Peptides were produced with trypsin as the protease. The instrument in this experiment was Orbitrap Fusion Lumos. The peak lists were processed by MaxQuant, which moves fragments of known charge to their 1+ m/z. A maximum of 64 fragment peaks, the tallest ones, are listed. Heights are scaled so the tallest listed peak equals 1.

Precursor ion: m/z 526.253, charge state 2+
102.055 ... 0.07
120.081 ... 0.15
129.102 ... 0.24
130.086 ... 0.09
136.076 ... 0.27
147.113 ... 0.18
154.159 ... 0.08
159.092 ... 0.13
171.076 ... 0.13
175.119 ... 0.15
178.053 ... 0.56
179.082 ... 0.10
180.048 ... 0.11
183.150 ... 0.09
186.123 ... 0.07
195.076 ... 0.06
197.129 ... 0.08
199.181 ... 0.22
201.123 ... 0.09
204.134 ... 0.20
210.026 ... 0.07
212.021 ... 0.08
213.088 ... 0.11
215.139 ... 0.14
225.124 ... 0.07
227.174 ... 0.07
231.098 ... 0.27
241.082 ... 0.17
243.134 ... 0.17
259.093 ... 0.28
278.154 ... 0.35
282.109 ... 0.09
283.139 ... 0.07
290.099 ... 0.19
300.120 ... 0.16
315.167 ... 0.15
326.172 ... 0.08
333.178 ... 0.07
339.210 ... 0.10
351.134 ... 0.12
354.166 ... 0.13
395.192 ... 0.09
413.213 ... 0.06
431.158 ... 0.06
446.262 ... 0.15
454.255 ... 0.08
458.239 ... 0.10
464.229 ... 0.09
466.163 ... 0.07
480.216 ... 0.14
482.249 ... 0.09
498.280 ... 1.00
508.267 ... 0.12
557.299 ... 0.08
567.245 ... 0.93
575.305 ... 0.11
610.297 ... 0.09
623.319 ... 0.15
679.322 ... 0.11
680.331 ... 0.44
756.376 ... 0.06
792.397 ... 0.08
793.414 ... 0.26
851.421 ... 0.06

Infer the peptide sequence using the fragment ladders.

The precursor at m/z 526.253, charge 2+, has a neutral mass of 1050.491 Da.

The y series is read from the C-terminus and starts from water plus a proton (19.018):
y1 147.113: +128.095 = K
y2 278.154: +131.041 = M
y4 480.216: +202.062 = a gap that could be A + M, or D + S
y5 567.245: +87.029 = S
y6 680.331: +113.086 = L/I
y7 793.414: +113.083 = L/I
Intact peptide (MH+) less the final y ion: 258.08 = a mass that would fit E + E

Partial sequence: <258.08>LLS<202.062>MK. Mass does not tell L from I, so L stands for either.

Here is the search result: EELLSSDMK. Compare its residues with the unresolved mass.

258.08 Da is EE, whose residues add up to 258.085.
202.062 Da is SD, whose residues add up to 202.059.
Calculated mass 1050.490 Da; observed 1050.491 Da.

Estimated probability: 99%
Matched peaks: 567.245 y5; 680.331 y6; 278.154 y2; 259.093 b2; 231.098 a2; 793.414 y7; 129.102 y1-H2O; 290.099 internal SSD; 147.113 y1; 241.082 b2-H2O; 480.216 y4; 354.166 b3-H2O; 130.086 y1-NH3; 102.055 a1